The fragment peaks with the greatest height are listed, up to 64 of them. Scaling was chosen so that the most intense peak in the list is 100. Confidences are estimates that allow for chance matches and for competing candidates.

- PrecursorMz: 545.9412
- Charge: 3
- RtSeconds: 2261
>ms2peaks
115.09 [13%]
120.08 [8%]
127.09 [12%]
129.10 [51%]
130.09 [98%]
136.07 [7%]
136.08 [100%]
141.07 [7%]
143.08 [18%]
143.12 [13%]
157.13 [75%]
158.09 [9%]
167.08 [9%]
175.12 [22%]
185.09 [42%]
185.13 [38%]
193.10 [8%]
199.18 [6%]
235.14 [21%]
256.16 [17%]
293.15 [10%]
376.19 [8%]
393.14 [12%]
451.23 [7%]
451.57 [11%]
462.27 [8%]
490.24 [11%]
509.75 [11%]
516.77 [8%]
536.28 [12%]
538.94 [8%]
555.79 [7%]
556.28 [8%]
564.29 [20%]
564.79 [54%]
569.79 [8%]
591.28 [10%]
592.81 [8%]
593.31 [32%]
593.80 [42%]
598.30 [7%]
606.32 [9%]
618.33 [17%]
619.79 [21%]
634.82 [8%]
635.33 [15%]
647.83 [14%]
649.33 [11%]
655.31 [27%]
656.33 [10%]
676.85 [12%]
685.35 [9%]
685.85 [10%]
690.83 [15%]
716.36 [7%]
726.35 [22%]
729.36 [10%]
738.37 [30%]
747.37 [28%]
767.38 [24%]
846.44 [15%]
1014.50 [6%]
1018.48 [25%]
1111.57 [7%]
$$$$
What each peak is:
115.09,internal AA-CO
136.08,Imm-Y
143.08,internal AA
157.13,a2
158.09,y1-NH3
175.12,y1
185.13,b2
256.16,b3
376.19,y3
393.14,internal GYD(cam)
490.24,y4
509.75,y8^2
564.79,b11-H2O^2
591.28,y9^2
618.33,b7
619.79,y10^2
655.31,y11^2
690.83,y12^2
726.35,y13^2
729.36,y6-H2O
747.37,y6
846.44,y7
1018.48,b10
Call: ALAAAGYD(cam)VEKNNSR
Assignment confidence: 90%
Modified residues: carbamidomethylation on D8; Mass error: +0.3 ppm; Share of listed intensity explained: 47%; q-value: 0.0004

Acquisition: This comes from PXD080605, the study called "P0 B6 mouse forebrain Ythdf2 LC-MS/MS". Organism of origin: Mus musculus. Recorded for this sample: strain: C57BL/6; material: forebrain; time: postnatal day 0; genotype: Mettl14 conditional knockout (Nestin-Cre); treatment: Ythdf2 antibody pull-down; extract: co-immunoprecipitation, in-gel digest. The proteins were cleaved with trypsin. Run on Q Exactive Plus, fragmented with HCD.